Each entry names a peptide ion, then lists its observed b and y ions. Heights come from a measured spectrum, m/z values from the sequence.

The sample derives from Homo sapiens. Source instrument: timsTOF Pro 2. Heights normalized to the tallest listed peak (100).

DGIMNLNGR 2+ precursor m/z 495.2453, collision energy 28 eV
286.1397 = 41.99 b3,
346.1833 = 7.18 y3,
417.1802 = 18.79 b4,
459.2674 = 33.15 y4,
531.2231 = 5.52 b5,
573.3104 = 34.25 y5,
704.3508 = 100.00 y6

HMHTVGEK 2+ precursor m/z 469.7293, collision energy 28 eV
269.1067 = 29.13 b2,
276.1554 = 56.98 y2,
333.1768 = 30.37 y3,
432.2453 = 51.90 y4,
507.2133 = 63.28 b4,
533.2930 = 82.28 y5,
606.2817 = 100.00 b5,
663.3032 = 46.83 b6,
670.3519 = 43.04 y6,
792.3458 = 32.91 b7,
801.3923 = 34.18 y7

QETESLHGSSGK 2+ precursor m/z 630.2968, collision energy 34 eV
258.1085 = 14.71 b2,
291.1663 = 70.61 y3,
359.1561 = 33.81 b3,
378.1983 = 69.14 y4,
435.2198 = 100.00 y5,
572.2787 = 32.35 y6,
575.2308 = 33.81 b5,
685.3628 = 64.70 y7,
772.3948 = 92.63 y8,
882.3952 = 17.65 b8,
901.4374 = 66.16 y9,
969.4272 = 36.77 b9,
1002.4850 = 45.58 y10

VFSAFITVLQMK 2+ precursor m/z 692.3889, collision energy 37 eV
247.1441 = 53.12 b2,
334.1761 = 51.03 b3,
405.2133 = 66.65 b4,
979.5645 = 25.00 y8,
1050.6016 = 100.00 y9,
1137.6337 = 70.85 y10,
1237.6649 = 23.96 b11

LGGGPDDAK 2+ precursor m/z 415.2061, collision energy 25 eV
218.1499 = 10.94 y2,
285.1557 = 47.66 b4,
497.2354 = 32.81 b6,
545.2566 = 20.31 y5,
602.2780 = 7.81 y6,
659.2995 = 100.00 y7,
716.3210 = 56.25 y8

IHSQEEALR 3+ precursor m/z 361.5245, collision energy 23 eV
251.1503 = 17.42 b2,
288.2030 = 40.72 y2,
338.1823 = 31.47 b3,
359.2401 = 100.00 y3,
466.2408 = 26.98 b4,
488.2827 = 28.66 y4,
595.2834 = 23.03 b5,
617.3253 = 12.36 y5,
724.3260 = 3.09 b6

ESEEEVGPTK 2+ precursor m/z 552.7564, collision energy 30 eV
345.2133 = 45.46 y3,
346.1245 = 63.62 b3,
402.2347 = 96.58 y4,
475.1671 = 35.23 b4,
501.3031 = 100.00 y5,
630.3457 = 77.29 y6,
759.3883 = 28.42 y7,
888.4309 = 69.34 y8,
975.4630 = 26.15 y9

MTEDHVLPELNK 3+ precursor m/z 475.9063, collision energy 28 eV
261.1557 = 19.62 y2,
300.6712 = 20.57 y5^2,
357.1498 = 18.66 b6^2,
357.2133 = 22.49 y6^2,
374.2398 = 31.57 y3,
475.2769 = 29.17 y8^2,
477.1650 = 16.75 b4,
503.2824 = 12.44 y4,
532.7904 = 10.53 y9^2,
597.3117 = 29.17 y10^2,
600.3351 = 100.00 y5,
614.2239 = 21.06 b5,
640.3030 = 11.00 b11^2,
647.8355 = 22.96 y11^2,
713.2923 = 11.48 b6,
713.4192 = 21.53 y6,
812.4876 = 12.92 y7,
826.3763 = 10.05 b7,
1052.4717 = 18.66 b9

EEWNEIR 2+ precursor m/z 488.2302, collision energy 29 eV
288.2030 = 38.67 y2,
417.2456 = 58.50 y3,
531.2885 = 100.00 y4,
559.2147 = 20.75 b4,
717.3679 = 24.52 y5

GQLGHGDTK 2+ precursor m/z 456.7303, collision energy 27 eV
248.1605 = 85.55 y2,
363.1874 = 78.96 y3,
420.2089 = 60.55 y4,
493.2518 = 17.10 b5,
557.2678 = 55.27 y5,
614.2892 = 100.00 y6,
665.3002 = 48.68 b7,
727.3734 = 44.73 y7